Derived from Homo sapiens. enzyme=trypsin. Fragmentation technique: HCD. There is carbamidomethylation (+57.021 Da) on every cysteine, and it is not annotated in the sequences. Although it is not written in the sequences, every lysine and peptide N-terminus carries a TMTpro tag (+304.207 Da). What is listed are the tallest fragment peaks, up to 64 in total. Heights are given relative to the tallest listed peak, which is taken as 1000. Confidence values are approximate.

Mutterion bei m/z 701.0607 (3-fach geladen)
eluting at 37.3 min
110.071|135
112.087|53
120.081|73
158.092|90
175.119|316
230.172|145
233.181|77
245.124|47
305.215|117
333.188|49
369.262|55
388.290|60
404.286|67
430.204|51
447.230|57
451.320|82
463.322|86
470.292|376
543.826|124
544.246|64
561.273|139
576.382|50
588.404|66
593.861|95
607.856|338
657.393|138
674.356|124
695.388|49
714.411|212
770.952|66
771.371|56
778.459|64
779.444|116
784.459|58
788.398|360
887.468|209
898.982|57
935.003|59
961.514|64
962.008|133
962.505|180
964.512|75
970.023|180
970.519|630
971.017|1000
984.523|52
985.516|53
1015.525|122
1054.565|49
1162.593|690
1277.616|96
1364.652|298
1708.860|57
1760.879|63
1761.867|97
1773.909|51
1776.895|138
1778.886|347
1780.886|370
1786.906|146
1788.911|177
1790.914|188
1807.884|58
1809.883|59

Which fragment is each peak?
112.087 -> imm R-NH3 | 120.081 -> imm F | 158.092 -> y(1)-NH3 | 175.119 -> y(1) | 245.124 -> y(2)-NH3 | 305.215 -> intact tag | 333.188 -> y(3) | 369.262 -> b(1)^2 | 430.204 -> y(4)-NH3 | 447.230 -> y(4) | 470.292 -> b(3)^2 | 543.826 -> b(4)^2 | 544.246 -> y(5)-NH3 | 561.273 -> y(5) | 607.856 -> b(5)^2 | 657.393 -> b(6)^2 | 674.356 -> y(6) | 695.388 -> parent-NH3^3 | 714.411 -> b(7)^2 | 770.952 -> b(8)^2 | 771.371 -> y(7)-NH3 | 788.398 -> y(7) | 887.468 -> y(8) | 1015.525 -> y(9) | 1162.593 -> y(10) | 1277.616 -> y(11) | 1364.652 -> y(12)

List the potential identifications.
KSDFQVNLNNASR
Est. probability: 0.99

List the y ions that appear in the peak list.
y1, y3, y4, y5, y6, y7, y8, y9, y10, y11 and y12.

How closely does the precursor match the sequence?
By calculation the m/z is 701.0597, which means an error of +1.4 ppm.

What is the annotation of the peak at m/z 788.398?
m/z 788.398 is assigned as y(7), that is, the last 7 residues (NLNNASR), charge 1+.

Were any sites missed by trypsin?
1, on the C-terminal side of K1.